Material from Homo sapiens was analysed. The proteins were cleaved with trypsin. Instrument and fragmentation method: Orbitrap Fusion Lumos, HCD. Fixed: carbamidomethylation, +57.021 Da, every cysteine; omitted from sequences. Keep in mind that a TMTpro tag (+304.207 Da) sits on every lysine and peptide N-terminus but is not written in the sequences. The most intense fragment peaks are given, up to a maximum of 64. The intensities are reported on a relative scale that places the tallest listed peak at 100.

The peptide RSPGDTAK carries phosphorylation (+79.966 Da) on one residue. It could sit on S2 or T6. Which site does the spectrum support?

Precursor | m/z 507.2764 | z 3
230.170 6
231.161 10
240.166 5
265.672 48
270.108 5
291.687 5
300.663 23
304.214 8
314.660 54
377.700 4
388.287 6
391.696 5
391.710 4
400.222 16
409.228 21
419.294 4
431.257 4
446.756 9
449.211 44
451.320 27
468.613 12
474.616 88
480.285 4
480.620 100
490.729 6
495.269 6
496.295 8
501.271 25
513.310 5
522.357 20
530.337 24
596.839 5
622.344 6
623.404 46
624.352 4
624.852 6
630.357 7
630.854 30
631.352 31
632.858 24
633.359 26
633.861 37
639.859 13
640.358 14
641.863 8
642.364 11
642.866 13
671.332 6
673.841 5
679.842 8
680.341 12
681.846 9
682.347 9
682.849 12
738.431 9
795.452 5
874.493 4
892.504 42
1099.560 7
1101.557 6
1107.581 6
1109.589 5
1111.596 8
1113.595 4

The position is S2, as in RS(ph)PGDTAK. b2 2+ at 314.660, b5 2+ at 449.211 and y3 at 623.404 can be matched with the modification on S2, but not with it on T6.

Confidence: 0.99
Ions assigned:
b1 2+ 231.161
b2-H3PO4 2+ 265.672
int. PGD 270.108
b2 2+ 314.660
b4 2+ 391.696
b5-H3PO4 2+ 400.222
y6 2+ 446.756
b5 2+ 449.211
y1 451.320
precursor-H3PO4 3+ 474.616
b6-H2O 2+ 490.729
precursor-H2O 3+ 501.271
y2 522.357
b2-H3PO4 530.337
y3 623.404
y4 738.431
y5 795.452
y6-H2O 874.493
y6 892.504